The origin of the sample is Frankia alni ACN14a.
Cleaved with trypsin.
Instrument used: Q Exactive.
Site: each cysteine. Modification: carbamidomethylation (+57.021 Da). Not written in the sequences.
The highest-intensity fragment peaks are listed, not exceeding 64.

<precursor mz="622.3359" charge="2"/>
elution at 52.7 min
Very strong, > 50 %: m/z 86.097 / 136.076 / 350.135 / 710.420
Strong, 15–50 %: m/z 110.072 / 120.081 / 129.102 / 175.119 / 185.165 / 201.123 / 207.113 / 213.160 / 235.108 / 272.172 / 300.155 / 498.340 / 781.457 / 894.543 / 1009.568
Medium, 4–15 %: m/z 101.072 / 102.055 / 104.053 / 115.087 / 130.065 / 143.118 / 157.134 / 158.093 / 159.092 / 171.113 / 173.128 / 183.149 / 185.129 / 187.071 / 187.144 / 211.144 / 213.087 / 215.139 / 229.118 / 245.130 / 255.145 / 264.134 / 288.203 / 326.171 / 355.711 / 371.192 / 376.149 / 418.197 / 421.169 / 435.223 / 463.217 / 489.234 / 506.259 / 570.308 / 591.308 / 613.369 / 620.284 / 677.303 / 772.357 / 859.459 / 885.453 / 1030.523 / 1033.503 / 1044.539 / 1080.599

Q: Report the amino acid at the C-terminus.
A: That is arginine (R).

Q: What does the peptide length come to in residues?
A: 11 residues long.

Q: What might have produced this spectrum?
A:
#1 YADLAPDLIPR (0.99)

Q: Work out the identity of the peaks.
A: [(86.097, "imm(L/I)"), (136.076, "imm(Y)"), (157.134, "int(LA-28)"), (158.093, "y1-17"), (175.119, "y1"), (183.149, "int(IP-28)"), (185.129, "int(LA)"), (187.071, "int(AD)"), (201.123, "int(DL-28)"), (207.113, "a2"), (211.144, "int(IP)"), (213.087, "int(PD)"), (229.118, "int(DL)"), (235.108, "b2"), (255.145, "y2-17"), (272.172, "y2"), (300.155, "int(ADL)"), (326.171, "int(PDL)"), (350.135, "b3"), (355.711, "y6^2"), (371.192, "int(ADLA)"), (435.223, "a4"), (463.217, "b4"), (498.340, "y4"), (613.369, "y5"), (710.420, "y6"), (781.457, "y7"), (894.543, "y8"), (1009.568, "y9"), (1080.599, "y10")]

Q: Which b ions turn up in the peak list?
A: b2, b3 and b4.

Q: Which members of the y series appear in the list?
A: y1, y2, y4, y5, y6, y7, y8, y9 and y10.

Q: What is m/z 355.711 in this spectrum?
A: The peak at m/z 355.711 is y6^2: the last 6 residues (PDLIPR), charge 2+.

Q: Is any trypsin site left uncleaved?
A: There are none.